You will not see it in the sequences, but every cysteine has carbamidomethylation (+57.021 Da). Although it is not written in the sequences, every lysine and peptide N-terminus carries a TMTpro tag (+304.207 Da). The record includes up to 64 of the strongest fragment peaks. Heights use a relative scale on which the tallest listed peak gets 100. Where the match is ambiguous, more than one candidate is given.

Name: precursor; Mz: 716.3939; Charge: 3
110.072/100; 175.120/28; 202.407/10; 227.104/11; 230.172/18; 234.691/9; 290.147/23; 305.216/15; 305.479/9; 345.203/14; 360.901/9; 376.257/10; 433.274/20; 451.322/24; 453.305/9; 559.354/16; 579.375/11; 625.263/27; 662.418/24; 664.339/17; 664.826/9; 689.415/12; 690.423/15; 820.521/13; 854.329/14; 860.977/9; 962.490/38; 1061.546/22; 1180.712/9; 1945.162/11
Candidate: QQQASDVHELQQK - 0.90
Modified residues: only the fixed ones; Monoisotopic mass: 2146.1628 Da; Mass error: -1.4 ppm; Bonds covered: 6 of 12; Protein's organism: Mus musculus; Precursor neutral mass: 2146.160 Da; Residues whose order the peaks leave open: Q2-D6, H8-E9, L10-Q11
Ions assigned:
| m/z | ion |
|---|---|
| 110.07 | Imm-H |
| 305.22 | cleaved tag |
| 433.27 | b1 |
| 451.32 | y1 |
| 579.38 | y2 |
| 664.34 | b9(2+) |
| 690.42 | y3-NH3 |
| 820.52 | y4 |
| 962.49 | b6 |
| 1061.55 | b7 |

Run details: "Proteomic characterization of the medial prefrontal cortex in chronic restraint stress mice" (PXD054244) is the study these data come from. The material is from Mus musculus. Sample details: material: medial prefrontal cortex. Digestion protease: trypsin. Instrument for these spectra: Orbitrap Fusion Lumos.